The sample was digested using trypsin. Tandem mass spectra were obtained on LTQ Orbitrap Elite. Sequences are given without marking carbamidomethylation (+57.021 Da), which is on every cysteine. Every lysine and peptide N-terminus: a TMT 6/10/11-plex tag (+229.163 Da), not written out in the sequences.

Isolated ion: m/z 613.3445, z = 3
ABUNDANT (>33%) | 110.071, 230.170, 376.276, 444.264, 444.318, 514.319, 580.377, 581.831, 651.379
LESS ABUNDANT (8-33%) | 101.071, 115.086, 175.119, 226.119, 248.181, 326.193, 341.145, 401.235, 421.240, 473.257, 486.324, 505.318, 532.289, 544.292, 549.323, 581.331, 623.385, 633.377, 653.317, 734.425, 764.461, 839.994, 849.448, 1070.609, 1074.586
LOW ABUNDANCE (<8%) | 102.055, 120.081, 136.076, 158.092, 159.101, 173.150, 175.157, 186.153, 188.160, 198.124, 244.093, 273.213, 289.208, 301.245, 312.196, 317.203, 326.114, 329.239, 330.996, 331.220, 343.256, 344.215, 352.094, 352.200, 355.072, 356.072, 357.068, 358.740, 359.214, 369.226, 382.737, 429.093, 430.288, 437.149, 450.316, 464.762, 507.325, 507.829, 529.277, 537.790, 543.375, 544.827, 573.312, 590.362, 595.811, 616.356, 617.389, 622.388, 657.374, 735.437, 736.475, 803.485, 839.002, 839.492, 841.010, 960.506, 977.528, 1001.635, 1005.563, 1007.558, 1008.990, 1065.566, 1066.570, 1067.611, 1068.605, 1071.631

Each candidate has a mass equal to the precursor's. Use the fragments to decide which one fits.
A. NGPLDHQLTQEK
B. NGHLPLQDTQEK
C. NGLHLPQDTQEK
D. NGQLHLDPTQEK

Answer: C
b and y ions matched in the spectrum: 6 for A, 10 for B, 13 for C and 7 for D.

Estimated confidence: confident, 99%
Peak assignments:
101.07: immonium Q
102.06: immonium E
110.07: immonium H
230.17: tag ion
326.19: b4++
341.15: internal-PQD
344.22: b1
376.28: y1
382.74: b5++
401.24: b2
486.32: a3
505.32: y2
514.32: b3
529.28: y7-NH3++
537.79: y7++
544.29: b8-NH3++
616.36: y3-NH3
623.39: a4
633.38: y3
651.38: b4
734.43: y4
764.46: b5
849.45: y5